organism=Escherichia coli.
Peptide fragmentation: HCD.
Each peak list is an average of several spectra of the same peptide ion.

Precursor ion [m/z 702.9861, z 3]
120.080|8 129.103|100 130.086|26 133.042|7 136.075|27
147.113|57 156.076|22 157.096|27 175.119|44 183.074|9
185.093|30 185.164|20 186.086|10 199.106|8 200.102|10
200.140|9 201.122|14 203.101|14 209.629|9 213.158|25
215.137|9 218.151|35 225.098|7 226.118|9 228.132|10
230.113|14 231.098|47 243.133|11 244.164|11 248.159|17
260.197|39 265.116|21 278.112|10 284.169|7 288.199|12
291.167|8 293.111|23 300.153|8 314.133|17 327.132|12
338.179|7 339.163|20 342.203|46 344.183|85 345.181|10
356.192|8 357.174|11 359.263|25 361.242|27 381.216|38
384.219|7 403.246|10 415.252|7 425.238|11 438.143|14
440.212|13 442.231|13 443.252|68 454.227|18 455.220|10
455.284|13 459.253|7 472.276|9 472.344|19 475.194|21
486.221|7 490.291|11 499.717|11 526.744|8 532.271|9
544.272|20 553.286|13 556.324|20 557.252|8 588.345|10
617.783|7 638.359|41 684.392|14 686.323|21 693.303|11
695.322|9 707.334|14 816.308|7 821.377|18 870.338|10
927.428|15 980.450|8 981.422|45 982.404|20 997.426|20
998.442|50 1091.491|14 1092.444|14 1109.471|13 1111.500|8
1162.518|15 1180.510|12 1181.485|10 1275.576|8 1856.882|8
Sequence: SPEKPGTTEAQC(+57.02)NYYYAK
Est. probability: 99%
Calculated mass: 2105.9364 Da
Explained intensity: 36%
Protein match: Soluble lytic murein transglycosylase (slt, P0AGC3)
Residues: 122-139
Residues whose order the peaks leave open: S1-P2, P5-E9
Peak labels: y1-18 = 129.103, y1 = 147.113, b10 = 998.442, y7 = 981.422, y3 = 381.216, y2 = 218.151, b2 = 185.093, imm. Y = 136.075, a2 = 157.096, y1-17 = 130.086, y4 = 544.272, y6 = 821.377, b3 = 314.133, b9 = 927.428, int(C(+57.02)NY) = 438.143, y5 = 707.334, y8-17 = 1092.444, y2-17 = 201.122, y8 = 1109.471, b4 = 442.231, y9 = 1180.510, int(PGTT) = 357.174, b9-18(2+) = 455.220, y2-18 = 200.140, b10-18 = 980.450, int(PGTTEA) = 557.252, int(KPGT) = 384.219, int(PGTTE) = 486.221, imm. C(cam) = 133.042